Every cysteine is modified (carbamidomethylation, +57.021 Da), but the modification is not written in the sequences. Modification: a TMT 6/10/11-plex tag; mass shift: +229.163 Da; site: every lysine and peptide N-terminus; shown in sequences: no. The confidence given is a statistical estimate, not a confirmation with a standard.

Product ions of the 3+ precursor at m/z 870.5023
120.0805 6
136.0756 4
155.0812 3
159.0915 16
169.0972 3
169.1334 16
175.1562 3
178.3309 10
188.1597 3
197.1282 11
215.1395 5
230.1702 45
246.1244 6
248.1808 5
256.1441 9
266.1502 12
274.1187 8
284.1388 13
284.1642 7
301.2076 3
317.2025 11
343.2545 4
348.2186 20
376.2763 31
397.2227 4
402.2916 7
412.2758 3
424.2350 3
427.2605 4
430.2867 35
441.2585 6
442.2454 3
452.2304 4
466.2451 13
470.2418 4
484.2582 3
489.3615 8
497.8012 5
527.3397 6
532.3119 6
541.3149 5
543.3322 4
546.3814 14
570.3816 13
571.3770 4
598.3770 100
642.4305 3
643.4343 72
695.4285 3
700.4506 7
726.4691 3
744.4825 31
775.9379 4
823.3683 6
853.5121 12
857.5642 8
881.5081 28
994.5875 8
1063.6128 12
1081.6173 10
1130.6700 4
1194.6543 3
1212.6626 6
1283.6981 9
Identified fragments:
y_1: 376.2763
y_2: 489.3615
y_3: 546.3814
y_4: 643.4343
y_5: 744.4825
y_6: 857.5642
y_8: 1130.6700
b_1: 317.2025
b_2: 430.2867
b_3: 527.3397
b_4: 598.3770
b_5: 695.4285
b_6: 881.5081
b_7: 994.5875
b_8: 1081.6173
b_9: 1212.6626
b_10: 1283.6981
y_5-H2O: 726.4691
b_2-H2O: 412.2758
b_8-H2O: 1063.6128
b_9-H2O: 1194.6543
a_2: 402.2916
a_4: 570.3816
a_6: 853.5121
internal PG: 155.0812
internal PA: 169.0972
internal PV-CO: 169.1334
internal PV: 197.1282
internal IT: 215.1395
internal SW-CO: 246.1244
internal PW-CO: 256.1441
internal PAP: 266.1502
internal SW: 274.1187
internal PW: 284.1388
internal PWL: 397.2227
internal PAPW: 452.2304
internal PVSW: 470.2418
internal PWLS: 484.2582
imm. W: 159.0915
tag ion: 230.1702
ID: SLPAPWLSMAPVSWITPGLK - 0.99
Elemental formula: C119[13C]8H199N25[15N]2O29S; Calculated monoisotopic mass: 2608.4857 Da; Mass error: -0.2 ppm; Organism: Homo sapiens; Precursor neutral mass: 2608.485 Da

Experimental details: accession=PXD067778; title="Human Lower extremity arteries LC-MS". Sample organism: Homo sapiens. The protease here was trypsin. The spectra come from TripleTOF 5600, and fragmentation was by HCD.